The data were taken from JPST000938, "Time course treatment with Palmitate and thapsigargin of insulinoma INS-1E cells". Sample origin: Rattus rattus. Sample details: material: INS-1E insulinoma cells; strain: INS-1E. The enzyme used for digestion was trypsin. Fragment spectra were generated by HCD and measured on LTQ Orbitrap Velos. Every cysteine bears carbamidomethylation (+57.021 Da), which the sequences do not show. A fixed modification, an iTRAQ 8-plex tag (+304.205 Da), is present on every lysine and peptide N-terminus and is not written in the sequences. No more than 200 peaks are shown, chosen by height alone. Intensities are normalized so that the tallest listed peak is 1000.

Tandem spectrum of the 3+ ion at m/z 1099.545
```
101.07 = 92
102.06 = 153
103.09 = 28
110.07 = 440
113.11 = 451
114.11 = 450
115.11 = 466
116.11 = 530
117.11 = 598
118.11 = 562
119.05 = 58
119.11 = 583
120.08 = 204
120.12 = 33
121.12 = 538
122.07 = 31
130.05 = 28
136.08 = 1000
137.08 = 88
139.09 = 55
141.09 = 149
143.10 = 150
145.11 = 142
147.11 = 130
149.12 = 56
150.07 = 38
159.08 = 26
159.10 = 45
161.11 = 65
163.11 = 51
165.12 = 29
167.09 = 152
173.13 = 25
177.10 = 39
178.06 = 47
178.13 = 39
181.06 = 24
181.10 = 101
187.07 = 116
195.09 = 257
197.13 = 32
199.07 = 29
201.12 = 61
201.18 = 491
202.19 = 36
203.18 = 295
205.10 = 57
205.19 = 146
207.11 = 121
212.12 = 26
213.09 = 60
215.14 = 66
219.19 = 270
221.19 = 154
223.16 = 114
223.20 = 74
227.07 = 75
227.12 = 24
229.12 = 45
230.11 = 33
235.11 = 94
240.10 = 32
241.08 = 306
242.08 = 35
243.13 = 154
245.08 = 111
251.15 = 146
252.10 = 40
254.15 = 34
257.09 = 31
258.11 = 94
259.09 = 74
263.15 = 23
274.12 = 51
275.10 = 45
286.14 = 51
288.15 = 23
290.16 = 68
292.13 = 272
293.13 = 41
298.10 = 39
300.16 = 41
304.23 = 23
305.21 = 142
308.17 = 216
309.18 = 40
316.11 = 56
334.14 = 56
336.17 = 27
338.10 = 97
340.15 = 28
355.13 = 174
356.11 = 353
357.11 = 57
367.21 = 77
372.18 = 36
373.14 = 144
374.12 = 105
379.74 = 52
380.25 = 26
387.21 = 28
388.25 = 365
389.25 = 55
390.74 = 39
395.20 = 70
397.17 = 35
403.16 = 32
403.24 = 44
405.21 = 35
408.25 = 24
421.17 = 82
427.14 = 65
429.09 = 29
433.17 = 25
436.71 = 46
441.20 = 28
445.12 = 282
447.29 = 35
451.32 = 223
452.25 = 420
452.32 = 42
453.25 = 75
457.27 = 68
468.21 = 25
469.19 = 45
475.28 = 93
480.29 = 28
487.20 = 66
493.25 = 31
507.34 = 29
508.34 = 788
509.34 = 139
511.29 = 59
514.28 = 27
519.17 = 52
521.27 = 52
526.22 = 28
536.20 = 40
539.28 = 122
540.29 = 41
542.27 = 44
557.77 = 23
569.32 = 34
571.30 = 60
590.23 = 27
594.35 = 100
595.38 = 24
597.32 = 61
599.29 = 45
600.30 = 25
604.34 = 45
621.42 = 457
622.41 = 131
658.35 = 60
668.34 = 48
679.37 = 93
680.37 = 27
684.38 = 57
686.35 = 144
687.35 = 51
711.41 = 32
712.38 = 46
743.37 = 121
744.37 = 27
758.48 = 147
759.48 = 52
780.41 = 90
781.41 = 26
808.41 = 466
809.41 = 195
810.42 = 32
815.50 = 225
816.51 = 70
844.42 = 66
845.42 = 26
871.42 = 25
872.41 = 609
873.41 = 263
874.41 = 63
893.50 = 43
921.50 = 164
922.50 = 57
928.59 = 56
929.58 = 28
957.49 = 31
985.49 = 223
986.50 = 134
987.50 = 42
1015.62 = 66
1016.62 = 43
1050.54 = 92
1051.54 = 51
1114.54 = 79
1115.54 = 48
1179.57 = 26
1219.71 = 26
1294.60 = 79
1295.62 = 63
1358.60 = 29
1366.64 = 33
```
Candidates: {"M[Oxidation]SFGEIEEDAYQEDLGFSLGHLGK": "near certain"}
Modifications: oxidation on M1 | Formula: C132[13C]14H222N34[15N]2O48S | Theoretical neutral mass: 3295.6168 Da | Share of listed intensity explained: 65% | Cleavages seen: 16 of 23 | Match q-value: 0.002 | Neutral mass: 3295.613 Da
Peak labels: immonium Y at 136.08, y2 at 508.34, b5 at 872.41, reporter at 117.11, reporter at 119.11, reporter at 118.11, reporter at 121.12, reporter at 116.11, reporter at 115.11, b5-CH4SO at 808.41, y3 at 621.42, reporter at 113.11, reporter at 114.11, immonium H at 110.07, b1 at 452.25, internal-EED-H2O at 356.11, internal-SFG at 292.13, b5 isotope at 873.41, y5 at 815.50, y1 at 451.32, b6 at 985.49, internal-LGH at 308.17, b5-CH4SO isotope at 809.41, internal-QED-H2O at 355.13, b6-CH4SO at 921.50, immonium E at 102.06, y4 at 758.48, internal-QED at 373.14, b3 at 686.35, intact tag at 305.21, y2 isotope at 509.34, b6 isotope at 986.50, b2 at 539.28, b4 at 743.37, internal-EED at 374.12, b2-CH4SO at 475.28, b4-CH4SO at 679.37, immonium Q at 101.07, b7-CH4SO at 1050.54, y12-NH3(2+) at 780.41, immonium Y isotope at 137.08, internal-YQE at 421.17, b9-CH4SO at 1294.60, b7 at 1114.54, b1 isotope at 453.25, y5 isotope at 816.51, internal-SLGH at 395.20, a5 at 844.42, internal-IEED at 487.20, y7 at 1015.62, b9-CH4SO isotope at 1295.62, b5 2nd isotope at 874.41, a3 at 658.35, internal-EED-H2O isotope at 357.11, b6-CH4SO isotope at 922.50, internal-EDA at 316.11, y6 at 928.59, internal-FGE at 334.14, y4 isotope at 759.48, y4(2+) at 379.74, b2-H2O at 521.27, internal-SFG-H2O at 274.12, b7-CH4SO isotope at 1051.54, internal-DLG at 286.14, b3 isotope at 687.35, b3-H2O at 668.34, b7 isotope at 1115.54, y7 isotope at 1016.62, y1 isotope at 452.32, b6 2nd isotope at 987.50, b2 isotope at 540.29, internal-GEI at 300.16, internal-SFG isotope at 293.13, internal-YQED at 536.20, internal-LGH isotope at 309.18, internal-EDA-H2O at 298.10, internal-EIE at 372.18, internal-LGFS at 405.21, reporter at 120.12, b5-CH4SO 2nd isotope at 810.42, internal-YQE-H2O at 403.16, a6 at 957.49, b9 at 1358.60, y6 isotope at 929.58, b4 isotope at 744.37, b4-CH4SO isotope at 680.37, a5 isotope at 845.42, b8-CH4SO at 1179.57, y9 at 1219.71, y4(2+) isotope at 380.25, y5(2+) at 408.25